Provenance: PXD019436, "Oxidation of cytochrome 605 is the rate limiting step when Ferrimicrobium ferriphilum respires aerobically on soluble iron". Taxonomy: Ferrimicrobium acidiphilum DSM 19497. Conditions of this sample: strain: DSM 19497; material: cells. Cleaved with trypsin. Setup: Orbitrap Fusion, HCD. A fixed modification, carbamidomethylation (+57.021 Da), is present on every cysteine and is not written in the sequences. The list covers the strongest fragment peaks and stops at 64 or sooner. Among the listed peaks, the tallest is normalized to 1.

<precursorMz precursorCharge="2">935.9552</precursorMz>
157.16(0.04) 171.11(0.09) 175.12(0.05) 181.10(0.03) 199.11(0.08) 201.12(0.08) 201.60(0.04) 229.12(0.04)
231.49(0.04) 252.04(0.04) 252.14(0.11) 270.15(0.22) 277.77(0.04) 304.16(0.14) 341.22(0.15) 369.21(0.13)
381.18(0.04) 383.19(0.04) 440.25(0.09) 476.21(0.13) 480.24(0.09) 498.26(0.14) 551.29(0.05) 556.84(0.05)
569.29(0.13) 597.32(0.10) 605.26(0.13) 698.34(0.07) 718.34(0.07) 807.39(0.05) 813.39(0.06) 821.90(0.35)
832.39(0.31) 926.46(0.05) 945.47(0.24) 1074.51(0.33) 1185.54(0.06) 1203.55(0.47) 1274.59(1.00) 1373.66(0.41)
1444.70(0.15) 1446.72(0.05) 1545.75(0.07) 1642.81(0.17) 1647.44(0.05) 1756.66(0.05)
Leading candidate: VEPTAVAEEINIEGDQ[Deamidated]R (secure, 99%)
Modified residues: deamidation on Q16; Calculated monoisotopic mass: 1869.8956 Da; Precursor mass error: +0.1 ppm; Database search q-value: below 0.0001; Protein: Uncharacterized protein (FEAC_13850, A0A0D8FUC5); Residues: 235-251; Residues the ladder does not order: V1-E2, G14-D15
Assignments: 171.11: int AV, 175.12: y1, 181.10: int PT-H2O, 199.11: int PT, 201.12: a2, 229.12: b2, 252.14: int PTA-H2O, 270.15: int PTA, 304.16: y2, 341.22: int INI, 369.21: int PTAV, 440.25: int PTAVA, 476.21: y4, 480.24: b5-H2O, 498.26: b5, 569.29: int PTAVAE, 597.32: b6, 605.26: y5, 718.34: y6, 813.39: y15-NH3^2, 821.90: y15^2, 832.39: y7, 926.46: b9, 945.47: y8, 1074.51: y9, 1185.54: y10-H2O, 1203.55: y10, 1274.59: y11, 1373.66: y12, 1444.70: y13, 1545.75: y14, 1642.81: y15